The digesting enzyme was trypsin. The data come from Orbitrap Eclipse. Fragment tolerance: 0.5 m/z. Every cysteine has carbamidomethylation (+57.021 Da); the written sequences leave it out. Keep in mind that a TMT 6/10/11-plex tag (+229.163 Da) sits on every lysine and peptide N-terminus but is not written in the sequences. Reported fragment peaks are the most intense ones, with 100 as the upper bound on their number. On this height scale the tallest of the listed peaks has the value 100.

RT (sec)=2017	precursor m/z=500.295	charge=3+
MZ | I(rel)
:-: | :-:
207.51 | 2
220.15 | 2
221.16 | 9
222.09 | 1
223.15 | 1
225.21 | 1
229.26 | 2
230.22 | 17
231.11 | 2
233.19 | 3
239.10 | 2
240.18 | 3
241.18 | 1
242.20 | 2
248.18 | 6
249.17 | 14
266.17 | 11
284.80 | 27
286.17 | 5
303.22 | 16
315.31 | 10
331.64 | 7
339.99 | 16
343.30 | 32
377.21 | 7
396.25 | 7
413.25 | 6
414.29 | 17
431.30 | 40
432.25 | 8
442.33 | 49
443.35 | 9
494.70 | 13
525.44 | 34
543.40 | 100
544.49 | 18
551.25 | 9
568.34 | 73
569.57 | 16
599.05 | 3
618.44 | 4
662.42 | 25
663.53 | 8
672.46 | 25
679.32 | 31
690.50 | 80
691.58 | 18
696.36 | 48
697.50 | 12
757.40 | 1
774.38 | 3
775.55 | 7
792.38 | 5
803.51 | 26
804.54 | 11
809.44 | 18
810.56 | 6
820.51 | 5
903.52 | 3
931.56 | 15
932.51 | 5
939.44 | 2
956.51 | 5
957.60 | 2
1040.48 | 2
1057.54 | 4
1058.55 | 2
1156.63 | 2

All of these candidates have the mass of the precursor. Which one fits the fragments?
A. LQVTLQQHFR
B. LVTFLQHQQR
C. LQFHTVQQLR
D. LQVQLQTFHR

LVTFLQHQQR, labeled B. The counts of b and y ions that match are 6 for A, 17 for B, 5 for C and 6 for D.

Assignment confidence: 99%
What each peak is:
b3 543.40
b4 690.50
y4 568.34
b2 442.33
y5 696.36
y3 431.30
b3-H2O 525.44
b1 343.30
y5-NH3 679.32
y4^2+ 284.80
b5 803.51
b4-H2O 672.46
b4 M+1 691.58
y6 809.44
b3 M+1 544.49
a2 or y3-NH3 414.29
y2 303.22
b6 931.56
prec-H2O^3+ 494.70
y5 M+1 697.50
b5 M+1 804.54
a1 315.31
y4-NH3 551.25
b2 M+1 443.35
y3 M+1 432.25
y3-H2O 413.25
y6 M+1 810.56
y7 956.51
y2-NH3 286.17
b6 M+1 932.51
y8 1057.54
b8^2+ 599.05
y7 M+1 957.60
y8 M+1 1058.55
y9 1156.63